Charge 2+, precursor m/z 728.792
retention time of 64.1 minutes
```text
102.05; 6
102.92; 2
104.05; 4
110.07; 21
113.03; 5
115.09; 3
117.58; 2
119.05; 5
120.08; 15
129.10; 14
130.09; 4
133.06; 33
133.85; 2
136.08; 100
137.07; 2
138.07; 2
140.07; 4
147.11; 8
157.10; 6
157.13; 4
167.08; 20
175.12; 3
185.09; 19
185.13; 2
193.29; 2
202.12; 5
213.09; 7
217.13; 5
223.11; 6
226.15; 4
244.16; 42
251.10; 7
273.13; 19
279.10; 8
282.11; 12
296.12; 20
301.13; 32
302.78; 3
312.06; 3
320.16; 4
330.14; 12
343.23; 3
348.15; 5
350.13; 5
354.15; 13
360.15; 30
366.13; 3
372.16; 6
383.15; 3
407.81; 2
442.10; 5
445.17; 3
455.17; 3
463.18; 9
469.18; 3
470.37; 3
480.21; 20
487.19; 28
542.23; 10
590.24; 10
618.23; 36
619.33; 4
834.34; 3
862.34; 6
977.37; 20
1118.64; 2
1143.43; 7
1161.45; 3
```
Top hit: HYADMPFDPSYN
Estimated confidence: very high
Elemental formula: C66H85N15O21S | Theoretical neutral mass: 1455.5765 Da | Backbone bonds with an ion: 9 of 11 | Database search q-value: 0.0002
Ions assigned: 104.05 immonium M, 110.07 immonium H, 120.08 immonium F, 133.06 y1, 136.08 immonium Y, 157.10 int(PS-CO), 167.08 int(PS-H2O), 185.09 int(PS), 213.09 int(DP), 223.11 int(SY-CO), 251.10 int(SY), 273.13 a2, 279.10 y2-NH3, 296.12 y2, 301.13 b2, 330.14 int(PSY-H2O), 348.15 int(PSY), 350.13 int(YAD), 354.15 b3-H2O, 360.15 int(PFD), 366.13 y3-NH3, 372.16 b3, 383.15 y3, 463.18 y4-NH3, 469.18 b4-H2O, 480.21 y4, 487.19 b4, 590.24 a5, 618.23 b5, 862.34 b7, 977.37 b8

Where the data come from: The sample was obtained from Nitrospira moscoviensis. Digestion enzyme: trypsin. Instrument = Q Exactive.